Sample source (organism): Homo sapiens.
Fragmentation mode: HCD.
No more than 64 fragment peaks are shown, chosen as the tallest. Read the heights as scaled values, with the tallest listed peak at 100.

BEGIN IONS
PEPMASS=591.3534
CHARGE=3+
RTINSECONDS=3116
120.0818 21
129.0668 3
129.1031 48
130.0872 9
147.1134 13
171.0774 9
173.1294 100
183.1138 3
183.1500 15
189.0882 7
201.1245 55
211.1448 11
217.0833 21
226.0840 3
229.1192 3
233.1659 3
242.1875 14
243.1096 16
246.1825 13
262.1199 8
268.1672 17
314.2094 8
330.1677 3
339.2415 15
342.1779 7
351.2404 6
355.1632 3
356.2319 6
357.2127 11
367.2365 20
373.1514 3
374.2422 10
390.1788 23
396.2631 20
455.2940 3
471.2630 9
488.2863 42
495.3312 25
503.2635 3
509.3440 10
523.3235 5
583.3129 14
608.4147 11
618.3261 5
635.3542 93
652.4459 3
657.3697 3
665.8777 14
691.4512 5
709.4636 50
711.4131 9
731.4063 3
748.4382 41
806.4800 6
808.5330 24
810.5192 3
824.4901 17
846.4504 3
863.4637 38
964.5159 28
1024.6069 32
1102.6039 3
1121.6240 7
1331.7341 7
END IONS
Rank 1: SLLKPLGVTDLFNQVK
Confidence in the match: 0.99
Molecular formula: C82H138N20O23
Precursor error: +7.9 ppm
Matched intensity: 87%
Residues whose order the peaks leave open: S1-L2, P5-L6
Matched peaks: 173.1294 a2 | 635.3542 y5 | 201.1245 b2 | 709.4636 b7 | 129.1031 y1-H2O | 488.2863 y4 | 748.4382 y6 | 863.4637 y7 | 1024.6069 b10 | 964.5159 y8 | 808.5330 b8 | 390.1788 int. FNQ | 217.0833 int. TD | 120.0818 imm. F | 367.2365 int. PLGV | 396.2631 int. KPLG | 268.1672 int. PLG | 243.1096 int. NQ | 183.1500 int. PL-CO | 339.2415 int. LKP | 583.3129 int. PLGVTD | 665.8777 y12^2 | 242.1875 int. LK | 147.1134 y1 | 246.1825 y2 | 357.2127 y3-NH3 | 211.1448 int. PL | 374.2422 y3 | 471.2630 y4-NH3 | 130.0872 y1-NH3 | 262.1199 int. FN | 314.2094 b3 | 342.1779 int. NQV | 189.0882 int. TD-CO | 356.2319 y3-H2O | 618.3261 y5-NH3 | 691.4512 b7-H2O | 229.1192 int. DL | 183.1138 b2-H2O | 330.1677 int. TDL | 652.4459 b6 | 455.2940 b9^2 | 731.4063 y6-NH3 | 503.2635 int. LFNQ | 1102.6039 y10-H2O